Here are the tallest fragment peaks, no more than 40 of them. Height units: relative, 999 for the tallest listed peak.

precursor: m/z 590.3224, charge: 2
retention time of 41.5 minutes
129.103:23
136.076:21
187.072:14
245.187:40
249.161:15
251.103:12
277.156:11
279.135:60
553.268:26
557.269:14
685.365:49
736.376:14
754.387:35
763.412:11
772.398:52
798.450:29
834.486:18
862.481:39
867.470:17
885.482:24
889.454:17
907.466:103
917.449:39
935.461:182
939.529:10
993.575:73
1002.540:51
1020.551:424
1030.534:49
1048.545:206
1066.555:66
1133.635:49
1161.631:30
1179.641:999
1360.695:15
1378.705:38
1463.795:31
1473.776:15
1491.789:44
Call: GEVRDKSYLL
Conf.: confident, 99%
PTMs: none; Molecular formula: C52H86N14O17; Calculated monoisotopic mass: 1178.6295 Da; Matched intensity: 80%; Cleavages seen: 6 of 9; Source protein: Calcipressin-3 (RCAN3, Q9UKA8); Position in protein: 128-137; Organism: Homo sapiens; Precursor neutral mass: 1178.630 Da
Peak annotations: y2+ 245.187, y8+ 993.575, b2+ 187.072, b5+ 557.269, b5++ 279.135, b6+ 685.365, b7+ 772.398, b8+ 935.461, b9+ 1048.545, b7-H2O+ 754.387, b8-H2O+ 917.449, b9-H2O+ 1030.534, a8+ 907.466, a9+ 1020.551, prec+ 1179.641, Y immonium 136.076

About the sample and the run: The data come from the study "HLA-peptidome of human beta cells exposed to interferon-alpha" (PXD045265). The sample was prepared from Homo sapiens. Recorded for this sample: strain: ECN90 beta-cell line; material: pancreatic beta cells; treatment: interferon-alpha; fraction: even HPLC fractions pool. Undigested sample; no protease applied. Instrument for these spectra: Q Exactive HF.